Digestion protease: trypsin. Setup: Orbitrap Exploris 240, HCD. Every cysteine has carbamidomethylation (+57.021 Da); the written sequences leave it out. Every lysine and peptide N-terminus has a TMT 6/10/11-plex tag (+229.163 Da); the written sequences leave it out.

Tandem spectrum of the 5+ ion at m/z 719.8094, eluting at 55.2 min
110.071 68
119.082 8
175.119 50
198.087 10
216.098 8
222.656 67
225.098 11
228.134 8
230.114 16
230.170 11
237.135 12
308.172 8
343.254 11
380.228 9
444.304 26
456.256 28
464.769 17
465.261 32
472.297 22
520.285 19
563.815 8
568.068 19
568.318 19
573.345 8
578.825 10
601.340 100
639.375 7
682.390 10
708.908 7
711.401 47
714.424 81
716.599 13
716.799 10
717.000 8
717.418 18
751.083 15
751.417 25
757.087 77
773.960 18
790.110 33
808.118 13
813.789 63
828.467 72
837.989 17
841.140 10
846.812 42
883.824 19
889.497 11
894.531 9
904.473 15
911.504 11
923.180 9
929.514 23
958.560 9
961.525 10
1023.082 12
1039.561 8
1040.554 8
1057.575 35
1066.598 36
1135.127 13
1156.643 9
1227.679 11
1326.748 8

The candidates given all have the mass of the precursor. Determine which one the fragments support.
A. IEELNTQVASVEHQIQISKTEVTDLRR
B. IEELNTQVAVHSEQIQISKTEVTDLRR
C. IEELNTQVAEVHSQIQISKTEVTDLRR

B

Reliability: 99%
Fragment ions: 110.071 = immonium H, 175.119 = y1, 198.087 = int NT-H2O, 216.098 = int NT, 222.656 = y3 2+, 225.098 = int HS, 228.134 = int LN, 230.114 = int TQ, 230.170 = tag ion, 237.135 = int VH, 308.172 = int AVH, 343.254 = b1, 380.228 = y6 2+, 444.304 = y3, 472.297 = b2, 573.345 = a3, 601.340 = b3, 639.375 = y14 3+, 682.390 = y15 3+, 708.908 = y10-NH3 2+, 711.401 = y16 3+, 714.424 = b4, 717.418 = y10 2+, 757.087 = y17 3+, 773.960 = y11 2+, 790.110 = y18 3+, 813.789 = y19 3+, 828.467 = b5, 837.989 = y12 2+, 846.812 = y20 3+, 889.497 = y21 3+, 894.531 = y13 2+, 904.473 = b14 2+, 911.504 = b6-H2O, 923.180 = y22 3+, 929.514 = b6, 958.560 = y14 2+, 1023.082 = y15 2+, 1039.561 = b7-H2O, 1040.554 = b7-NH3, 1057.575 = b7, 1066.598 = y16 2+, 1135.127 = y17 2+, 1156.643 = b8, 1227.679 = b9, 1326.748 = b10